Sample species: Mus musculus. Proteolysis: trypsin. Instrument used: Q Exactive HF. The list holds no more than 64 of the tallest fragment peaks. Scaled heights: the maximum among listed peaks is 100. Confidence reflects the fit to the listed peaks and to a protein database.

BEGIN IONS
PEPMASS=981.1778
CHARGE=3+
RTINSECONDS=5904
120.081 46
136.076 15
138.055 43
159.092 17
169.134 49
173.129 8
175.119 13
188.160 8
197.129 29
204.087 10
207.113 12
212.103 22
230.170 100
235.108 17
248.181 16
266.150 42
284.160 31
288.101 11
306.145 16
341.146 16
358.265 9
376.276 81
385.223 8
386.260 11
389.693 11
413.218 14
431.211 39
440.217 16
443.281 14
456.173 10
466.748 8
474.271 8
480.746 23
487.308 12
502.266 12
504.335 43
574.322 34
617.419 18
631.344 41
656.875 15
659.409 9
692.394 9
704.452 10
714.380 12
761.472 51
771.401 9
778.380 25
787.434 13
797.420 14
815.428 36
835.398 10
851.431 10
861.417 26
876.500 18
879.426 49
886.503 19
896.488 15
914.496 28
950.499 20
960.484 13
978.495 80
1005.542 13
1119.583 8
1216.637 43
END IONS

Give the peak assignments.
376.276 = y1; 504.335 = y2; 617.419 = y3; 704.452 = y4; 761.472 = y5; 876.500 = y6; 1005.542 = y7; 1119.583 = y8; 1216.637 = y9; 386.260 = b2; 443.281 = b3; 574.322 = b4; 631.344 = b5; 778.380 = b6; 879.426 = b7; 978.495 = b8; 487.308 = y2-NH3; 714.380 = b6-CH4SO; 815.428 = b7-CH4SO; 861.417 = b7-H2O; 914.496 = b8-CH4SO; 960.484 = b8-H2O; 358.265 = a2; 851.431 = a7; 950.499 = a8; 169.134 = internal-VP-CO; 197.129 = internal-VP; 207.113 = internal-SF-CO; 212.103 = internal-PN; 235.108 = internal-SF; 266.150 = internal-PVS-H2O; 284.160 = internal-PVS; 306.145 = internal-SFA; 341.146 = internal-PNE; 456.173 = internal-PNED; 502.266 = internal-PVSFA; 120.081 = immonium F; 230.170 = intact tag

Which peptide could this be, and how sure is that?
[+229.1629]-GVGMGM[+15.9949]TVPVSFAVFPNEDGSLQK[+229.1629]
Posterior probability: 99%

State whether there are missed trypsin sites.
The peptide contains none.

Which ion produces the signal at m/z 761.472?
Ion: y5. m/z: 761.472. Corresponds to the last 5 residues (GSLQK), charge 1+.

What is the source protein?
Heme-binding protein 1 (Hebp1, A0A140T8J4), residues 73 to 96.